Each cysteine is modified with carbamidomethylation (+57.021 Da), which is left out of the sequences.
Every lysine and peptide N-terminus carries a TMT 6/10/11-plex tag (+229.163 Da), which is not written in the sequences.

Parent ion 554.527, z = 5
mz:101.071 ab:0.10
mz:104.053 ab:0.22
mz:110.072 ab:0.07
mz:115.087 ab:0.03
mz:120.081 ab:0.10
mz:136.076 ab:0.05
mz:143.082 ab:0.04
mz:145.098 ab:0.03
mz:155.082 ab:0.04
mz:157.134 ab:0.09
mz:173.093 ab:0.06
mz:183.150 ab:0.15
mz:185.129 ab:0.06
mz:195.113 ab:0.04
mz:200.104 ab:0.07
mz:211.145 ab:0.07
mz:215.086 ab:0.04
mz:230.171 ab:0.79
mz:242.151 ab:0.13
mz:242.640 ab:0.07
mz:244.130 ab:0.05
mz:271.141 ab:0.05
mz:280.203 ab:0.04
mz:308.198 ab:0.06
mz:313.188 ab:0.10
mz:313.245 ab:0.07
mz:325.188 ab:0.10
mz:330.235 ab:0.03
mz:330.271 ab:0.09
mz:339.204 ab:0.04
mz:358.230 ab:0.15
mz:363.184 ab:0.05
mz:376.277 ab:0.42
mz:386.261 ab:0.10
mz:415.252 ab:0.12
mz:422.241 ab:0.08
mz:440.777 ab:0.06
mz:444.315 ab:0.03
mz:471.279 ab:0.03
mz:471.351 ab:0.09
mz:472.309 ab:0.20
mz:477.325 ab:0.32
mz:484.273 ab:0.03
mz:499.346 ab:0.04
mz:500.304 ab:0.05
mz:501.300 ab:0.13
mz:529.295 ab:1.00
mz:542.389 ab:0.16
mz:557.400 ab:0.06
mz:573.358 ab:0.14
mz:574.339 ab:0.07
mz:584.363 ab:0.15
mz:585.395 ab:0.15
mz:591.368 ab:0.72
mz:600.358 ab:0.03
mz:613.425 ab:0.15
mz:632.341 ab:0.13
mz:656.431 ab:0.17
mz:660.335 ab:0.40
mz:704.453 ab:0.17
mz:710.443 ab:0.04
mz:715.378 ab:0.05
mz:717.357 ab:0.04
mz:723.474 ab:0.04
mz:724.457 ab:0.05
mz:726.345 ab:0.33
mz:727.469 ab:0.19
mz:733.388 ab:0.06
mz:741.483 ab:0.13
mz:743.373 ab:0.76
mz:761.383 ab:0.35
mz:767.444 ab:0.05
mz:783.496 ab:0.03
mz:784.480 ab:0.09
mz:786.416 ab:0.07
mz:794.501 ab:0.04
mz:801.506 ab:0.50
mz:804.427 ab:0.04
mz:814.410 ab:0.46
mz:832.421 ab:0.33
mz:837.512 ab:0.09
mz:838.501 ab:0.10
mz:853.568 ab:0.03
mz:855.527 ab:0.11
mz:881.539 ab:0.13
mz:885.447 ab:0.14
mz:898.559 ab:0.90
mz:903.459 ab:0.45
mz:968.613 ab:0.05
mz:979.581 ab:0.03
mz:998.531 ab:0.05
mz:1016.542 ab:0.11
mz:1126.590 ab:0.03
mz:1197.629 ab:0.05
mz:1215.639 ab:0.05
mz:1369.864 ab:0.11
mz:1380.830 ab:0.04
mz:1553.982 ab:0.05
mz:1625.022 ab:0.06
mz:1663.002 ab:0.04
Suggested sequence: QGNMTAALQAALKNPPINTK
Match confidence: 0.99
Theoretical neutral mass: 2767.5987 Da
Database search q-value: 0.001
Protein match: Actin-related protein 2/3 complex subunit 5 (ARPC5, O15511)
Protein's organism: Homo sapiens
Order taken from the database: A11-L12, K13-N14
Annotation: {"101.07": "imm Q", "104.05": "imm M", "115.09": "int(AA-28)", "143.08": "int(AA)", "145.10": "int(TA-28)", "155.08": "int(TA-18)", "157.13": "int(AL-28)", "173.09": "int(TA)", "183.15": "int(PI-28)", "185.13": "int(AL)", "195.11": "int(PP)", "200.10": "int(QA)", "211.15": "int(PI)", "230.17": "whole tag", "242.15": "int(LQ)", "244.13": "int(TAA)", "271.14": "int(QAA)", "308.20": "int(PPI)", "313.19": "int(ALQ)", "325.19": "int(PIN)", "330.24": "a1", "358.23": "b1", "376.28": "y1", "415.25": "b2", "422.24": "int(NPPI)", "440.78": "y6-18^2+", "444.32": "int(KN-28)", "471.35": "int(LK)", "472.31": "int(KN)", "477.33": "y2", "501.30": "a3", "529.30": "b3", "542.39": "int(ALK)", "573.36": "y3-18", "574.34": "y3-17", "585.40": "int(LKN)", "591.37": "y3", "613.43": "int(AALK)", "632.34": "a4", "656.43": "int(ALKN)", "660.34": "b4", "704.45": "y4", "733.39": "a5", "743.37": "b5-18", "761.38": "b5", "783.50": "y5-18", "784.48": "y5-17", "801.51": "y5", "804.43": "a6", "814.41": "b6-18", "832.42": "b6", "881.54": "y6-17", "885.45": "b7-18", "898.56": "y6", "903.46": "b7", "998.53": "b8-18", "1016.54": "b8", "1126.59": "b9-18", "1197.63": "b10-18", "1215.64": "b10", "1369.86": "y8", "1553.98": "y10", "1625.02": "y11"}

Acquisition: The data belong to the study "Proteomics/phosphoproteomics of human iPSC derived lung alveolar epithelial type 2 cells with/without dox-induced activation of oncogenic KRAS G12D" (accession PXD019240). Sample: Homo sapiens. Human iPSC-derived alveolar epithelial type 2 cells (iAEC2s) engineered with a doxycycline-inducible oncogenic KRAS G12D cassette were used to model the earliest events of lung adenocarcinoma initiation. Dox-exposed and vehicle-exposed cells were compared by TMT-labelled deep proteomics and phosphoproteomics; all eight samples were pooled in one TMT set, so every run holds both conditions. The sample: strain: iPSC line with NKX2-1 GFP and SFTPC tdTomato reporters; material: iPSC-derived alveolar epithelial type 2 cells; genotype: doxycycline-inducible KRAS G12D in AAVS1; extract: whole proteome; tmt mix: doxycycline vs vehicle. Digestion of the proteins employed trypsin. The data come from Q Exactive HF-X. Fragment m/z values are singly charged equivalents where a charge could be assigned, and as recorded otherwise.